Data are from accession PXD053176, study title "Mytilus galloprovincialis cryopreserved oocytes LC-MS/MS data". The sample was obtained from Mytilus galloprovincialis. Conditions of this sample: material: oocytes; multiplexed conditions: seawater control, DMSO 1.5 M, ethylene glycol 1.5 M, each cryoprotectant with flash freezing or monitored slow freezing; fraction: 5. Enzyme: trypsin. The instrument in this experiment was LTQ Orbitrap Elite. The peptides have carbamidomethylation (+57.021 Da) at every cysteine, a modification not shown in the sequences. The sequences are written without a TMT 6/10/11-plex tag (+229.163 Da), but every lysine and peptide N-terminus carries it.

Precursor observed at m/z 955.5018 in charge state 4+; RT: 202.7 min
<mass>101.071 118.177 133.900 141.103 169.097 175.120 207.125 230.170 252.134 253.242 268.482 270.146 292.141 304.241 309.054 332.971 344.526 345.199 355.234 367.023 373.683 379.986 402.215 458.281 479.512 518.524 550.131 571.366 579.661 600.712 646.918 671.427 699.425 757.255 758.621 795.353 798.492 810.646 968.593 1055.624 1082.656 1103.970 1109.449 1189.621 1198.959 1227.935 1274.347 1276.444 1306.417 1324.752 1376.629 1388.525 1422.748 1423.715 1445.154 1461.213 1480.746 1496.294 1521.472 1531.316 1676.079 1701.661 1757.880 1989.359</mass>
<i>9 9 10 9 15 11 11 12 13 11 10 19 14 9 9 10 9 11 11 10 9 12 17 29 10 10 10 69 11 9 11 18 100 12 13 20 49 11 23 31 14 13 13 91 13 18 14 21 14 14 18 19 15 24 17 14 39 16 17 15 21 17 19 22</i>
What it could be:
1. DLLQVIGSPATLEQICEEIGPHPTAAIESTPFR (prob. 90%)
Molecular formula: C166[13C]4H273N42[15N]O54S
Calculated monoisotopic mass: 3817.9763 Da
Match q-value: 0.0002
Species: Mytilus galloprovincialis
Observed mass: 3817.978 Da
Interpreted peaks: 699.43 b4; 1189.62 y11; 571.37 b3; 798.49 b5; 1480.75 y14; 1055.62 b8; 458.28 b2; 1423.72 y13; 968.59 b7; 270.15 int PAT; 671.43 a4; 402.22 y3-NH3; 169.10 int PA; 1324.75 b11; 292.14 int GPH; 252.13 y4-NH3^2; 230.17 cleaved tag; 345.20 b1; 175.12 y1; 355.23 int LLQ; 141.10 int PA-CO; 101.07 immonium Q